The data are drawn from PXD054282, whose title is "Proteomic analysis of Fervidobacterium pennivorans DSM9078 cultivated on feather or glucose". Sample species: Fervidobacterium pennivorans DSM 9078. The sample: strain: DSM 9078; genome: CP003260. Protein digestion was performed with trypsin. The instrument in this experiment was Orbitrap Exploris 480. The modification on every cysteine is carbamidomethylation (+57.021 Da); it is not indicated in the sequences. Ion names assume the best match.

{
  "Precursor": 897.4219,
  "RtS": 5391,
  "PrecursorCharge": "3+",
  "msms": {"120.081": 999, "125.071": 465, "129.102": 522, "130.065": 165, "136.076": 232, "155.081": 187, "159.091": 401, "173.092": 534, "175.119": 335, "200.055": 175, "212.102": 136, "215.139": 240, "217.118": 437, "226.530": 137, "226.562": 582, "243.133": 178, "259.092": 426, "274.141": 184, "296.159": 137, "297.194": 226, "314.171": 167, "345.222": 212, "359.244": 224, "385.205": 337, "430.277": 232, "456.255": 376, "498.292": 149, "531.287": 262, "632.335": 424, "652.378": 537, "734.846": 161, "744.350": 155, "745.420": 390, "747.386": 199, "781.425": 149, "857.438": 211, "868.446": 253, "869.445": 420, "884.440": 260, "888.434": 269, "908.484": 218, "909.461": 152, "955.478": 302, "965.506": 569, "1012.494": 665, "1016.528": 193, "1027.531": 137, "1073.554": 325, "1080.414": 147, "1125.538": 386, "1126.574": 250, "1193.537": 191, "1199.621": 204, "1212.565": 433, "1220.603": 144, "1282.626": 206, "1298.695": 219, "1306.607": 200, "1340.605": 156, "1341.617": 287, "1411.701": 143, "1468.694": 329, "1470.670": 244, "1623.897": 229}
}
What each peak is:
| m/z | ion |
|---|---|
| 175.119 | y1 |
| 359.244 | y3 |
| 531.287 | y5 |
| 632.335 | y6 |
| 745.420 | y7 |
| 908.484 | y8 |
| 965.506 | y9 |
| 1125.538 | y10 |
| 1212.565 | y11 |
| 1341.617 | y12 |
| 1470.670 | y13 |
| 869.445 | b7 |
| 1016.528 | b8 |
| 1073.554 | b9 |
| 1220.603 | b10 |
| 456.255 | y4-H2O |
| 125.071 | b2-NH3(2+) |
| 120.081 | imm F |
| 136.076 | imm Y |
Top candidate: HKELDFVFGFEESCGYLTGDLAR
How sure: 98%
Elemental formula: C121H176N30O38S
Intensity explained: 38%
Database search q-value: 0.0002
Protein: Phosphomannomutase (Ferpe_0261, H9UA64)
Organism: Fervidobacterium pennivorans
Residues whose order the peaks leave open: H1-V7, G19-D20, L21-A22